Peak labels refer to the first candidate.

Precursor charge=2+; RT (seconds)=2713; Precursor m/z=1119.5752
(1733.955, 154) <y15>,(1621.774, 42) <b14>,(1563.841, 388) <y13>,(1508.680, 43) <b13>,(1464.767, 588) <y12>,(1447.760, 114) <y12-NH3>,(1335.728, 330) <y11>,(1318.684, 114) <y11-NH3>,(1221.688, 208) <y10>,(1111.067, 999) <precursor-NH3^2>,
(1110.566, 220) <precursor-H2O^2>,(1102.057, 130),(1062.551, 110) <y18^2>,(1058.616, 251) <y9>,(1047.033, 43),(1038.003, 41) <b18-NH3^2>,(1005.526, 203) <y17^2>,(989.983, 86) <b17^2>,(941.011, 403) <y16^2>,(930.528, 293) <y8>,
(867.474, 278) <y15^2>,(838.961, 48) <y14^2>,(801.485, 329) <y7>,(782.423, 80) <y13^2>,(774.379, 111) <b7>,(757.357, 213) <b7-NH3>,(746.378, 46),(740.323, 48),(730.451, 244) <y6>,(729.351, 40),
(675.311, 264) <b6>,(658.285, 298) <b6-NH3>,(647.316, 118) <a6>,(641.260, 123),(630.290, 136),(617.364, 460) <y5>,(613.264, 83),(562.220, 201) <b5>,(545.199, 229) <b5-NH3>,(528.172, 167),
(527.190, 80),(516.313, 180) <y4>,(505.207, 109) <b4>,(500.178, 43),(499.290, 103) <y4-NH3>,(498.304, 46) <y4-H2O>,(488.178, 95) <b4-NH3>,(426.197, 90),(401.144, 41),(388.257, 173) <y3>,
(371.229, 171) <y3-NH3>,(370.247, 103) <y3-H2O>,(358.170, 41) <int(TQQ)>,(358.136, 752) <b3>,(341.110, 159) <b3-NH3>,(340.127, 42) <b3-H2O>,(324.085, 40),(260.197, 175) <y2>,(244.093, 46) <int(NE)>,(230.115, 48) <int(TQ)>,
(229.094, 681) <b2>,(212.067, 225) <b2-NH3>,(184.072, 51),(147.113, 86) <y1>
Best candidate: NNEFGLVENYKEALTQQLK
Estimated confidence: confident, 99%
Could also be: none found
Monoisotopic mass: 2237.1328 Da | Precursor error: +1.4 ppm | Share of listed intensity explained: 90% | Bonds covered: 18 of 18

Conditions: Derived from Homo sapiens. The protease here was trypsin. The fragmentation method was HCD.